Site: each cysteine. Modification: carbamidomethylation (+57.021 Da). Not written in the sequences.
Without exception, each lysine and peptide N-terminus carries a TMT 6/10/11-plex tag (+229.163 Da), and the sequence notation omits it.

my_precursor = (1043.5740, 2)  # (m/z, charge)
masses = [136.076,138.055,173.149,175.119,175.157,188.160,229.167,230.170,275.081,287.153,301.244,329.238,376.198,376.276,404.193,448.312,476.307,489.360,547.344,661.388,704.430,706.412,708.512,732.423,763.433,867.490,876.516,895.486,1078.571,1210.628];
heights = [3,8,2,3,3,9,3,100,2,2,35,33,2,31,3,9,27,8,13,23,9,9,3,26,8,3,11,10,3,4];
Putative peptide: VFANAYLSDLGGCIK
Conf.: 99%
Modifications: only the fixed ones; Formula: C89[13C]8H154N20[15N]2O26S; Monoisotopic mass: 2085.1334 Da; Error: +0.0 ppm; Bonds covered: 12 of 14; Source protein: Aldehyde dehydrogenase 1A1 (Aldh1a1, P24549); Location: 114-128; Protein's organism: Mus musculus; Neutral mass: 2085.133 Da; Order not shown by the fragments: S8-D9, G12-C13
Assigned peaks: 136.08 = immonium Y, 230.17 = intact tag, 275.08 = int GGC, 301.24 = a1, 329.24 = b1, 376.28 = y1, 404.19 = int FANA, 448.31 = a2, 476.31 = b2, 489.36 = y2, 547.34 = b3, 661.39 = b4, 704.43 = a5, 706.41 = y4, 732.42 = b5, 763.43 = y5, 867.49 = a6, 876.52 = y6, 895.49 = b6, 1078.57 = y8, 1210.63 = b9

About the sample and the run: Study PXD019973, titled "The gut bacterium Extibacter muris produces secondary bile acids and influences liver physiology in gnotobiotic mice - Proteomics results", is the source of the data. The biological material was derived from Mus musculus. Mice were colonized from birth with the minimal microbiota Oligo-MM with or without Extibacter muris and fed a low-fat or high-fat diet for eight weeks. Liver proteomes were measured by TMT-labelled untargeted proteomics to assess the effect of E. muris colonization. Protease used: trypsin. Spectra were acquired on Q Exactive HF.